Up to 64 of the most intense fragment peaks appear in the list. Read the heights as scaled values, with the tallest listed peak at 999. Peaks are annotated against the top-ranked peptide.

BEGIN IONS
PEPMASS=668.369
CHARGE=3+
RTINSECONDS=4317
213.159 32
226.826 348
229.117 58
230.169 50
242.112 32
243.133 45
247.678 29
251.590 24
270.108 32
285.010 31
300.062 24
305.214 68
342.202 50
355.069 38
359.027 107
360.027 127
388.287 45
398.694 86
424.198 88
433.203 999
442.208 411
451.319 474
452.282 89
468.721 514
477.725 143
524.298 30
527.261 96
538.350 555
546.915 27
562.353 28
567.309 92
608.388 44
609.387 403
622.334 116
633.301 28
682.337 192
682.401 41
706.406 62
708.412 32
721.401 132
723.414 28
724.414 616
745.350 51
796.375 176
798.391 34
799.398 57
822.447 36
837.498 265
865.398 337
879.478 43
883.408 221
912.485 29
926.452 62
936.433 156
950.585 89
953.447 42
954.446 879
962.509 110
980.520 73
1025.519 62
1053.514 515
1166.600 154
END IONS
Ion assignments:
451.319 y1 +K(tmtpro)
538.350 y2 +S
609.387 y3 +A
724.414 y4 +N(deam)
837.498 y5 +I
950.585 y6 +L
452.282 b1 +(tmtpro)-F
567.309 b2 +D
682.337 b3 +D
796.375 b4 +N
883.408 b5 +S
954.446 b6 +A
1053.514 b7 +V
1166.600 b8 +L
706.406 y4-H2O
865.398 b5-H2O
936.433 b6-H2O
926.452 a6
1025.519 a7
213.159 int VL
229.117 int IN(deam)
342.202 int LIN(deam)
305.214 intact tag
Candidate: (tmtpro)-FDDNSAVLIN(deam)ASK(tmtpro)
Reliability: very high
Modifications: a TMTpro tag on the N-terminus, deamidation on N10 and a TMTpro tag on K13 | Monoisotopic mass: 2002.0868 Da | Matched intensity: 57% | Bonds covered: 12 of 12 | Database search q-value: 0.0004 | Source protein: Large ribosomal subunit protein uL14 (rplN, Q6MJ24) | Protein positions: 79-91

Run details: The digestion used trypsin. The measurements were made on Orbitrap Fusion Lumos.